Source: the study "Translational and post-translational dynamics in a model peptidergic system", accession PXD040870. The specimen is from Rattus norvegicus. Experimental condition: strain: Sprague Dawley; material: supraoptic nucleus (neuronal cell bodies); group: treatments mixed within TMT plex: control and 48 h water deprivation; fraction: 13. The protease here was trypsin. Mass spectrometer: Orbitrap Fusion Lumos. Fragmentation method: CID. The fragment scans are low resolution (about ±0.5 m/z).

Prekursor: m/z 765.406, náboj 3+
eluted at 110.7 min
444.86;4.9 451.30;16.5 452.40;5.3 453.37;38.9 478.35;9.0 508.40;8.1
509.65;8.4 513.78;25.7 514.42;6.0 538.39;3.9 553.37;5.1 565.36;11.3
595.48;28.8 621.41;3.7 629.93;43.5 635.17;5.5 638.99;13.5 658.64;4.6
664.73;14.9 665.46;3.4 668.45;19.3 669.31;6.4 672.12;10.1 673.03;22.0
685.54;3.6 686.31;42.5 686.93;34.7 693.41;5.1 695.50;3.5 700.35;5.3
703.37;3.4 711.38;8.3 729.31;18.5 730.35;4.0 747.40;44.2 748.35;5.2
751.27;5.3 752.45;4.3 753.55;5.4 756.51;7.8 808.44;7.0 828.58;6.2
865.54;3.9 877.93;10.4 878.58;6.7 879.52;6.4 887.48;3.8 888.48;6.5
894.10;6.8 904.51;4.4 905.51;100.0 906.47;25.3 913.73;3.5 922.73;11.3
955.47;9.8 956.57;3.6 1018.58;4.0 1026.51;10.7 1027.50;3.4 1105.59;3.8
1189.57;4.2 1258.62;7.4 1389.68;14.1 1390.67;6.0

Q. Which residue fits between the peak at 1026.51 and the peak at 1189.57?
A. The peaks are 163.06 apart, matching tyrosine (Y) with residue mass 163.06.

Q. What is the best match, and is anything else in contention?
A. (+304.21)-SDLMGFAYSLPDQNK(+304.21)
Certainty: 99%

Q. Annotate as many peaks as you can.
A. 451.30 -> y1, 452.40 -> y1 iso1, 453.37 -> y5²⁺, 478.35 -> b6²⁺, 513.78 -> b7²⁺, 553.37 -> y7²⁺, 565.36 -> y2, 595.48 -> b8²⁺, 629.93 -> b9-H2O²⁺, 638.99 -> b9²⁺, 686.31 -> b10-H2O²⁺, 693.41 -> y3, 695.50 -> b10²⁺, 751.27 -> b4, 865.54 -> b13²⁺, 887.48 -> y5-H2O, 888.48 -> y5-NH3, 905.51 -> y5, 906.47 -> y5 iso1, 922.73 -> b14²⁺, 955.47 -> b6, 956.57 -> b6 iso1, 1018.58 -> y6, 1026.51 -> b7, 1027.50 -> b7 iso1, 1105.59 -> y7, 1189.57 -> b8, 1258.62 -> b9-H2O, 1389.68 -> b10, 1390.67 -> b10 iso1

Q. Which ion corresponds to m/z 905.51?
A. The peak at m/z 905.51 is assigned to y5, which represents the last 5 residues (PDQNK), charge 1+.

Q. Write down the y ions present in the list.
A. y1, y2, y3, y5, y6 and y7.

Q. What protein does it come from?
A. Roundabout guidance receptor 2 (Robo2, A0ABK0LCL0), residues 1055 to 1069.